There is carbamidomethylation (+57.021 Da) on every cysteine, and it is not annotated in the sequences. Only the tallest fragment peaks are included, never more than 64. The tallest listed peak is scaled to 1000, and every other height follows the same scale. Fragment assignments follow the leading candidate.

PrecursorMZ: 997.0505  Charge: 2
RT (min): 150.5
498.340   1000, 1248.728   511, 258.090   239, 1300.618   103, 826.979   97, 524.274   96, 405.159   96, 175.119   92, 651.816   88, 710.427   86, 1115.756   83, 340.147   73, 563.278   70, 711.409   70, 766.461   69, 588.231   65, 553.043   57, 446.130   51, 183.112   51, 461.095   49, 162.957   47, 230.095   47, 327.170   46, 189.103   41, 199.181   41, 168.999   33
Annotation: [(175.119, "y1"), (199.181, "a2"), (230.095, "int(PC-CO)"), (258.090, "int(PC)"), (405.159, "int(PCF)"), (498.340, "y4"), (710.427, "y6"), (1248.728, "y11")]
Ranking: {"IIPCFNPNTLLPDPLLR": "high, 90%"}
Modified residues: only the fixed ones
Chemical formula: C92H149N23O24S
Monoisotopic mass: 1992.0867 Da
Error: -0.1 ppm
Explained intensity: 64%
Bonds covered: 4 of 16

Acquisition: Recorded for this sample: organism: Carassius carassius. Proteins were cut into peptides with trypsin. Source instrument: Q Exactive.